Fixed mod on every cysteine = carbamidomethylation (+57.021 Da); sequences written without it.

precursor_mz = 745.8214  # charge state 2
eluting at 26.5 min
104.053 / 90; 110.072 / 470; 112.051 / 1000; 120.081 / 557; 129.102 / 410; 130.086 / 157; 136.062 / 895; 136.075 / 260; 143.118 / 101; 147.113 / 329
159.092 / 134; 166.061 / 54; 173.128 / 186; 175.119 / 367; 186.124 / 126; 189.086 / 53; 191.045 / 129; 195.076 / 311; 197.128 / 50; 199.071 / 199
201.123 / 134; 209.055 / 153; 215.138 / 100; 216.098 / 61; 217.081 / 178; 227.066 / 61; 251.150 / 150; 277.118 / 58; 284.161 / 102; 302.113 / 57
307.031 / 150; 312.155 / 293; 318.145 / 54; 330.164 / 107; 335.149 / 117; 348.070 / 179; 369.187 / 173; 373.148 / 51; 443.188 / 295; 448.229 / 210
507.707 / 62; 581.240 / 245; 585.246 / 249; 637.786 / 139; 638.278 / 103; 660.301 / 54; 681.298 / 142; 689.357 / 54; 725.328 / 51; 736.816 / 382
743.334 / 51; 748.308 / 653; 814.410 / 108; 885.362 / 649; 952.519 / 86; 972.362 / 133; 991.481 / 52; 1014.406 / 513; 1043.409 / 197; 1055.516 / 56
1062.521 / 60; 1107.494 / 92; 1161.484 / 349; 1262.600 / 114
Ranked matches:
  ESLFEHYCYSR | very high
Modifications: only the fixed ones; Calculated monoisotopic mass: 1489.6296 Da; Precursor error: -0.9 ppm; Bond coverage: 8 of 10; Measured neutral mass: 1489.628 Da
Peak assignments:
748.31 y5
885.36 y6
120.08 F immonium
1014.41 y7
110.07 H immonium
736.82 p-H2O++
175.12 y1
1161.48 y8
443.19 y6++
312.16 b3-H2O
136.08 Y immonium
585.25 y4
581.24 y8++
199.07 b2-H2O
173.13 int SL-CO
217.08 b2
681.30 y10++
637.79 y9++
201.12 int SL
330.16 b3
507.71 y7++
277.12 int FE
189.09 a2
743.33 b6
725.33 b6-H2O

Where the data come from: Organism(s): Homo sapiens. Recorded for this sample: run type: fraction series; strain: Hep3B; material: cells; health: hepatocellular carcinoma; method: Q Exactive, data-dependent LC-MS/MS; fraction: fraction 2. Acquired with HCD fragmentation.